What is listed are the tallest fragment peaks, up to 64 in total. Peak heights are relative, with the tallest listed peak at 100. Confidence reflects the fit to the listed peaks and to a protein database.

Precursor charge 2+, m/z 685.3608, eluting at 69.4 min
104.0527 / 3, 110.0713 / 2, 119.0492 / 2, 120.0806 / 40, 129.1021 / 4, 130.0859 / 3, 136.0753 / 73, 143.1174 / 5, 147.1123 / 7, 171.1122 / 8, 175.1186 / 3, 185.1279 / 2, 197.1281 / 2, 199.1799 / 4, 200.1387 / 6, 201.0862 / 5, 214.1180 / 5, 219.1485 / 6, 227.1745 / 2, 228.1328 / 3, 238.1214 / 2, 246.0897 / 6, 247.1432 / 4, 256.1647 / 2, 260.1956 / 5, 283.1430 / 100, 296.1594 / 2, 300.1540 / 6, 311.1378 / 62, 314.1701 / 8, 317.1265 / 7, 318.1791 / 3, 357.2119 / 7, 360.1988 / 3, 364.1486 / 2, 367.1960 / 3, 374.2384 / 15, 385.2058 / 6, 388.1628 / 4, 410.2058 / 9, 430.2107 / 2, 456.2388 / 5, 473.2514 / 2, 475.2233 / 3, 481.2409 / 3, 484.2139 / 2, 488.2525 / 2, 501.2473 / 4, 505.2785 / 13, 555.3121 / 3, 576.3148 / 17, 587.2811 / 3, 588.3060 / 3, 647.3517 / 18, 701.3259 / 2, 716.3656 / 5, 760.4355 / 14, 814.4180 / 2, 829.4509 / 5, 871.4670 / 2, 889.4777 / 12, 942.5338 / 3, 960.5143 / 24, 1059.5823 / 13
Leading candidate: YFVAELAAMNIK
Estimated confidence: confident
Modified residues: none
Molecular formula: C64H100N14O17S
Theoretical neutral mass: 1368.7112 Da
Precursor error: -3.0 ppm
Matched intensity: 88%
Cleavages seen: 10 of 11
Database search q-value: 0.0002
Source protein: DNA-directed RNA polymerase I subunit RPA2 (POLR1B, Q9H9Y6)
Neutral mass: 1368.707 Da
Order taken from the database: Y1-F2
Fragment ions:
  104.0527 Imm-M
  120.0806 Imm-F
  129.1021 y1-H2O
  130.0859 y1-NH3
  136.0753 Imm-Y
  143.1174 VA-CO internal
  147.1123 y1
  171.1122 VA internal
  185.1279 LA internal
  200.1387 NI-CO internal
  201.0862 AE internal
  219.1485 FV-CO internal
  228.1328 NI internal
  246.0897 MN internal
  247.1432 FV internal
  256.1647 LAA internal
  260.1956 y2
  283.1430 a2
  296.1594 AEL-H2O internal
  300.1540 VAE internal
  311.1378 b2
  314.1701 AEL internal
  317.1265 AMN internal
  318.1791 FVA internal
  357.2119 y3-NH3
  374.2384 y3
  385.2058 AELA internal
  388.1628 AAMN internal
  410.2058 b3
  430.2107 AMNI internal
  481.2409 b4
  488.2525 y4-NH3
  505.2785 y4
  576.3148 y5
  647.3517 y6
  760.4355 y7
  871.4670 y8-H2O
  889.4777 y8
  960.5143 y9
  1059.5823 y10

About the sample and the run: Organism: Homo sapiens. Sample conditions: strain: HEK293T; material: nuclear extract pull-down; extract: mononucleosome pull-down, in-gel digest; bait: H2AK119ub1 mononucleosome and unmodified H2A mononucleosome mixed. Proteins were subjected to digestion with trypsin. Tandem mass spectra were obtained on Q Exactive by means of HCD fragmentation.